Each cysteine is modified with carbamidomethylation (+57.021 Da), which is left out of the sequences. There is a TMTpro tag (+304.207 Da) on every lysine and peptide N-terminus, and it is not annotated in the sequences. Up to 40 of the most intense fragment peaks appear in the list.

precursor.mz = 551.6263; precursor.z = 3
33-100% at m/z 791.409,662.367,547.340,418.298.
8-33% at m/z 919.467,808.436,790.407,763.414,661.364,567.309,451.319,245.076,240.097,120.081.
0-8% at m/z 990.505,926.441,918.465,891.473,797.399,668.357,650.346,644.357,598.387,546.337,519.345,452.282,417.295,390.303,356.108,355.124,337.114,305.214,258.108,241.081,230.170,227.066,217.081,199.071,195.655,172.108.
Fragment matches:
ion	m/z
imm F	120.081
cleaved tag	305.214
y1	451.319
b1	452.282
b2	567.309
y2	598.387
b3-18	650.346
b3	668.357
b4	797.399
b5	926.441
Call: FDTEEEFK, probability 0.90
Modified residues: only the fixed ones | Elemental formula: C63[13C]14H115N11[15N]4O24 | Monoisotopic mass: 1651.8590 Da | Mass error: -1.2 ppm | Intensity explained: 16% | Cleavages seen: 7 of 7 | Source protein: Arginine--tRNA ligase, cytoplasmic (RARS1, P54136) | Position in protein: 280-287 | Neutral mass: 1651.857 Da

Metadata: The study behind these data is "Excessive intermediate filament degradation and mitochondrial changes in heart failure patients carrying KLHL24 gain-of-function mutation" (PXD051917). This one is from Homo sapiens. The protease here was trypsin. Fragmentation: HCD; instrument: Orbitrap Exploris 480.